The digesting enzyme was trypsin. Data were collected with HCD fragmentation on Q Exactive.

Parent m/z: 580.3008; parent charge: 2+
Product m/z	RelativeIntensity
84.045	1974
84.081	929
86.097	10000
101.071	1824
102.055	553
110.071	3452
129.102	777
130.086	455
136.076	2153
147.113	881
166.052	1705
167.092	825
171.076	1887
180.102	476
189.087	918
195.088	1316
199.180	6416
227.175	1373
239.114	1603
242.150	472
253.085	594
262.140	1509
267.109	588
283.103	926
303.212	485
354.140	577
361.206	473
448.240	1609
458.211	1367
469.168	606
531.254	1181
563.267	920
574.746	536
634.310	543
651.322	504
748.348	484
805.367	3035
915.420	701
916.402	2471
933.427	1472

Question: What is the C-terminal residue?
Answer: Residue: lysine (K).

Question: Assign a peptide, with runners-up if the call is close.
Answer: IIQGNADSVDK - secure

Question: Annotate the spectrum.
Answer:
84.045,imm(Q-NH3)
84.081,imm(K-NH3)
86.097,imm(L/I)
101.071,imm(Q)
129.102,y1-H2O
130.086,y1-NH3
147.113,y1
199.180,a2
227.175,b2
242.150,int. IQ
262.140,y2
361.206,y3
448.240,y4
458.211,y9-H2O^2+
563.267,y5
634.310,y6
748.348,y7
805.367,y8
915.420,y9-H2O
916.402,y9-NH3
933.427,y9